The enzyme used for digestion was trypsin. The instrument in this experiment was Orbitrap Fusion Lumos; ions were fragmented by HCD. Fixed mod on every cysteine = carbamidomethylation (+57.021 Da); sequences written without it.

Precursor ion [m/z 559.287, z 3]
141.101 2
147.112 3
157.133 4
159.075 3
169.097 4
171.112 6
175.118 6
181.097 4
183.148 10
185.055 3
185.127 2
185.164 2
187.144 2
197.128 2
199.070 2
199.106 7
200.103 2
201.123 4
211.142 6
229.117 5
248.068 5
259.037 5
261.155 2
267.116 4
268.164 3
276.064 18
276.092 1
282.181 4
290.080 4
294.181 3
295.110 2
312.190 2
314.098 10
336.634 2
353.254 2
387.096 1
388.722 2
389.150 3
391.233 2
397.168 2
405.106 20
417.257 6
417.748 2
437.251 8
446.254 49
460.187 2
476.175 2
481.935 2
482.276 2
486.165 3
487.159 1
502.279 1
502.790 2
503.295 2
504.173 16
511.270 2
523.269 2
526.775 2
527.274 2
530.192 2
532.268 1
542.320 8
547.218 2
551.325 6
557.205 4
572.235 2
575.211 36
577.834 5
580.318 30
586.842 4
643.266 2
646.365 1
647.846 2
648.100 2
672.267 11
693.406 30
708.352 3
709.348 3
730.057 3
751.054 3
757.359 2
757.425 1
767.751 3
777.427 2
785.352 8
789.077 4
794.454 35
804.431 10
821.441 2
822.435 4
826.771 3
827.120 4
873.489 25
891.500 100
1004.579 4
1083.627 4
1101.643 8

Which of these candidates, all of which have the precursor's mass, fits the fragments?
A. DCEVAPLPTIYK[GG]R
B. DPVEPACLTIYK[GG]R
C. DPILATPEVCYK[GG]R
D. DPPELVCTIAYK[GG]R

DCEVAPLPTIYK[GG]R, candidate A. Matched b and y ions per candidate: 18 for A, 5 for B, 3 for C and 3 for D.

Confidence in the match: 99%
Assignments:
internal AP-CO	141.101
internal AP	169.097
internal VA	171.112
y1	175.118
internal PT-H2O	181.097
internal PL-CO	183.148
internal PT	199.106
internal EV-CO	201.123
internal PL	211.142
internal EV	229.117
a2	248.068
internal VAP	268.164
b2	276.064
internal APL	282.181
internal CE	290.080
internal LPT-H2O	294.181
internal LPT	312.190
b3-H2O	387.096
y5-H2O²⁺	388.722
internal CEV	389.150
b3	405.106
y2	417.257
y6-H2O²⁺	437.251
y6²⁺	446.254
internal CEVA	460.187
b4-H2O	486.165
y7²⁺	502.790
b4	504.173
y8-H2O²⁺	542.320
a5	547.218
y8²⁺	551.325
b5-H2O	557.205
b5	575.211
y9-H2O²⁺	577.834
y3	580.318
y9²⁺	586.842
b6	672.267
y4	693.406
y5-NH3	777.427
b7	785.352
y5	794.454
y6-H2O	873.489
y6	891.500
y7	1004.579
y8-H2O	1083.627
y8	1101.643